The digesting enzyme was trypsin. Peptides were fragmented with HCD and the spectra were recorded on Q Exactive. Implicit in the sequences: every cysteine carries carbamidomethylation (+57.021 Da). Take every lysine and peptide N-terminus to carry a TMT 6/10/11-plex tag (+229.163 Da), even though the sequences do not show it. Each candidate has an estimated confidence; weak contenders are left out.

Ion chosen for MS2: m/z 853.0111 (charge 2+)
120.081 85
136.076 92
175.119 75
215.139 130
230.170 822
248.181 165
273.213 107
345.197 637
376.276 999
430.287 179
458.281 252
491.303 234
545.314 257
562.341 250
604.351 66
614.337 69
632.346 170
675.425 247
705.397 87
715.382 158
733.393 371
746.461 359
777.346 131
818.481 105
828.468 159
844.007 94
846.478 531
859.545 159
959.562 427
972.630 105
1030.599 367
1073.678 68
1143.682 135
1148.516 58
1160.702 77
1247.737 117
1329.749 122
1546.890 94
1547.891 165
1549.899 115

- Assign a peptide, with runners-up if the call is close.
  DISSTLIALADK
P(correct): 99%
Lower-ranked matches: -

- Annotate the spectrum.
  376.28: y1 | 491.30: y2 | 562.34: y3 | 675.43: y4 | 746.46: y5 | 859.55: y6 | 972.63: y7 | 1073.68: y8 | 1160.70: y9 | 1247.74: y10 | 345.20: b1 | 458.28: b2 | 545.31: b3 | 632.35: b4 | 733.39: b5 | 846.48: b6 | 959.56: b7 | 1030.60: b8 | 1143.68: b9 | 1329.75: b11 | 614.34: b4-H2O | 715.38: b5-H2O | 828.47: b6-H2O | 430.29: a2 | 604.35: a4 | 705.40: a5 | 818.48: a6 | 844.01: precursor-H2O(2+) | 215.14: internal-TL | 230.17: tag ion

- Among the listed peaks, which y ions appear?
  y1, y2, y3, y4, y5, y6, y7, y8, y9 and y10.

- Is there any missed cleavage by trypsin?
  No missed sites.

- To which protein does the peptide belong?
  Metastasis-associated protein MTA1 (MTA1, Q13330), residues 50 to 61.

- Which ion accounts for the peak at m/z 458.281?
  m/z 458.281 represents b2, namely the first 2 residues (DI), charge 1+.